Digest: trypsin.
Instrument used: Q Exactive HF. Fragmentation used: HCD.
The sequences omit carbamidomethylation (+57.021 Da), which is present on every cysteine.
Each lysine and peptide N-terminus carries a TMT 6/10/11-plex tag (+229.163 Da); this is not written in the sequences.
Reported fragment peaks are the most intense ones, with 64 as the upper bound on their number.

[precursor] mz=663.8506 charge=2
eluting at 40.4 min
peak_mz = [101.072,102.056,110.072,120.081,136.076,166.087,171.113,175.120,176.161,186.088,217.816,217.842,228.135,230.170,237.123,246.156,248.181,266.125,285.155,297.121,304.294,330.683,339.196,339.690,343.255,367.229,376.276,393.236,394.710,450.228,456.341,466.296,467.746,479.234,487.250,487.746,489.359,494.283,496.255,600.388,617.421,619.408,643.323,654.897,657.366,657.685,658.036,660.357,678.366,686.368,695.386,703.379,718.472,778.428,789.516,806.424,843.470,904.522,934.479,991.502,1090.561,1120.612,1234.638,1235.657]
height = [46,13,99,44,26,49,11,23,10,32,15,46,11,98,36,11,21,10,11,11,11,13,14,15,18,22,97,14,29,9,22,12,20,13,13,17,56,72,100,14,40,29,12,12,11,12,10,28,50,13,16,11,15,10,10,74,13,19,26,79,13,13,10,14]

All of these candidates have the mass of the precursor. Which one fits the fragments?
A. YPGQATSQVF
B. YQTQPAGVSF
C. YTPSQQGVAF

YTPSQQGVAF, option C. Count the b and y ions that match: 3 for A, 3 for B and 9 for C.

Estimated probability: 99%
What each peak is: 101.072: Q immonium, 120.081: F immonium, 136.076: Y immonium, 166.087: y(1), 228.135: int(GVA), 230.170: intact tag, 237.123: y(2), 285.155: int(QGV), 393.236: b(1), 494.283: b(2), 660.357: b(4)-H2O, 678.366: b(4), 778.428: a(5), 806.424: b(5), 934.479: b(6), 991.502: b(7), 1090.561: b(8)